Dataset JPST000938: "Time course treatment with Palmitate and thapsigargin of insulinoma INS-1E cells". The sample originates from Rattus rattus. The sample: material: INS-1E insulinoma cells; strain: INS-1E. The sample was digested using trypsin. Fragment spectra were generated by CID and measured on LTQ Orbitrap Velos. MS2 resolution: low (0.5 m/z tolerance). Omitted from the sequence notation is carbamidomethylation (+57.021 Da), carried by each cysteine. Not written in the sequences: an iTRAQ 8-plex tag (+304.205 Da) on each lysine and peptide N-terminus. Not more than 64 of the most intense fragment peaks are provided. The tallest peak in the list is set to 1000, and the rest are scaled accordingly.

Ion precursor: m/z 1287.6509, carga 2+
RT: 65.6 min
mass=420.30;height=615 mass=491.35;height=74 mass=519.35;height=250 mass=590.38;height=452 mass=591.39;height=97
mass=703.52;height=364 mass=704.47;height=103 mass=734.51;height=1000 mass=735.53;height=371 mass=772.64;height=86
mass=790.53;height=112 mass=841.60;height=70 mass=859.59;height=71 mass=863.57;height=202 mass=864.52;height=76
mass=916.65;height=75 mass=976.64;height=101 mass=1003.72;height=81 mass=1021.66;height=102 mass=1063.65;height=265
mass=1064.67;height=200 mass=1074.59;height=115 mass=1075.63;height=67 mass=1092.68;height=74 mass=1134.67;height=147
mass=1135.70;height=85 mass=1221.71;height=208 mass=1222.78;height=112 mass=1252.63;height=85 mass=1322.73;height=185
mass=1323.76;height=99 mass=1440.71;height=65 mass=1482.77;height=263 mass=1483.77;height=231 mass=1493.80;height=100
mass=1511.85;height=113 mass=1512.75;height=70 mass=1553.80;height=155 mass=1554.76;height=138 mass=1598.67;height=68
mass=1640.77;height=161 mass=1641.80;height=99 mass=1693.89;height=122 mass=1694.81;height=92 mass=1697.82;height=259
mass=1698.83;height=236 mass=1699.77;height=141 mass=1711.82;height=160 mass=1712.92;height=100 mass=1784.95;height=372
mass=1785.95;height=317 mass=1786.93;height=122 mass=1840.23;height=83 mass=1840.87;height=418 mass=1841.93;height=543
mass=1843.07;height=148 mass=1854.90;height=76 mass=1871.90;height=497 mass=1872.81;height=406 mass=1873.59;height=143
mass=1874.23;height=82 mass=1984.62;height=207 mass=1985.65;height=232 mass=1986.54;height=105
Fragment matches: [(734.51, "y6"), (863.57, "y7 +E"), (976.64, "y8 +L"), (1063.65, "y9 +S"), (1134.67, "y10 +A"), (1221.71, "y11 +S"), (1322.73, "y12 +T"), (1482.77, "y13 +C"), (1553.80, "y14 +A"), (1640.77, "y15 +S"), (1697.82, "y16 +G"), (1784.95, "y17 +S"), (1871.90, "y18 +S"), (420.30, "b1 +D"), (519.35, "b2 +V"), (590.38, "b3 +A"), (703.52, "b4 +L"), (790.53, "b5 +S"), (1021.66, "b8 +SGS"), (1092.68, "b9 +A"), (1252.63, "b10 +C"), (1440.71, "b12 +TS"), (1511.85, "b13 +A"), (1598.67, "b14 +S"), (1711.82, "b15 +L"), (1840.87, "b16 +E"), (1854.90, "y18-NH3"), (772.64, "b5-H2O"), (859.59, "b6-H2O"), (916.65, "b7-H2O"), (1003.72, "b8-H2O"), (1074.59, "b9-H2O"), (1493.80, "b13-H2O"), (1693.89, "b15-H2O"), (491.35, "a2"), (591.39, "b3+i"), (704.47, "b4+i"), (735.53, "y6+i"), (864.52, "y7+i"), (1135.70, "y10+i"), (1222.78, "y11+i"), (1323.76, "y12+i"), (1483.77, "y13+i"), (1512.75, "b13+i"), (1554.76, "y14+i"), (1641.80, "y15+i"), (1694.81, "b15-H2O+i"), (1698.83, "y16+i"), (1712.92, "b15+i"), (1785.95, "y17+i"), (1841.93, "b16+i"), (1872.81, "y18+i")]
Rank 1: DVALSSGSACTSASLEPSYVLR
P(correct): 99%
PTMs: only the fixed ones | Chemical formula: C102[13C]7H180N29[15N]O39S | Mass error: -3.0 ppm | From protein: Cysteine desulfurase (Nfs1, Q99P39) | Residues: 366-387 | Precursor neutral mass: 2573.287 Da | Stretches of unproven order: P17-R22